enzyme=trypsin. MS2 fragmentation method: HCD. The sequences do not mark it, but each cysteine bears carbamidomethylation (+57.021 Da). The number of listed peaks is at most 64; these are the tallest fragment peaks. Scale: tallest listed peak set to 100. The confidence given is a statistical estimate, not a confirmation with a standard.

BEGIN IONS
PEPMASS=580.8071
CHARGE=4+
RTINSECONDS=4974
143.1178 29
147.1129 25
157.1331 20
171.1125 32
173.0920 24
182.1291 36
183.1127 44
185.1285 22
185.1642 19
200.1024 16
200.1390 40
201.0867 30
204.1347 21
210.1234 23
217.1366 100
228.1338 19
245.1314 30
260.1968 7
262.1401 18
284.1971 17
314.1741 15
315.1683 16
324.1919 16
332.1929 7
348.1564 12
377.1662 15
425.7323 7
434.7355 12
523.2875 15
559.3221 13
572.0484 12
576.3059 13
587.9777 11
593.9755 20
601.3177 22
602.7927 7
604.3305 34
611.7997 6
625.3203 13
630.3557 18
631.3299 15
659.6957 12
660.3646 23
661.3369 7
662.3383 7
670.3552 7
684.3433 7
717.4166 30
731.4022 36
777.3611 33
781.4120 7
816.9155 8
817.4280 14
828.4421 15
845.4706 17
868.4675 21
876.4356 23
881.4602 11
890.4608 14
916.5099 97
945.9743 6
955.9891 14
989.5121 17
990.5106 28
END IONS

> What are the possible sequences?
QVIAEFANEHTVIHTANLQGK
Confidence: almost certain, 99%
Also possible: none close

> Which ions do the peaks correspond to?
200.14 -> a2; 731.40 -> y7; 990.51 -> y18^2; 147.11 -> y1; 210.12 -> b2-H2O; 204.13 -> y2; 868.47 -> y8; 593.98 -> y16^3; 228.13 -> b2; 630.36 -> y6; 284.20 -> internal VIA; 315.17 -> y3-NH3; 324.19 -> b3-NH3; 523.29 -> b5-H2O; 890.46 -> y16^2; 559.32 -> y5; 576.31 -> precursor-H2O^4; 434.74 -> y8^2; 348.16 -> internal AEF; 587.98 -> b16^3; 881.46 -> b16^2; 816.92 -> y15^2; 670.36 -> b6-H2O; 332.19 -> y3; 661.34 -> b12-H2O^2; 425.73 -> y8-H2O^2; 781.41 -> y14^2; 611.80 -> b11-H2O^2; 945.97 -> y17-H2O^2

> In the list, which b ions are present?
b2 and b16.

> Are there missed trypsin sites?
No site was missed.

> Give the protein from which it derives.
Cytidine deaminase (B9G79_07005, A0A1Z3N7B8, Bdellovibrio bacteriovorus), residues 94 to 114.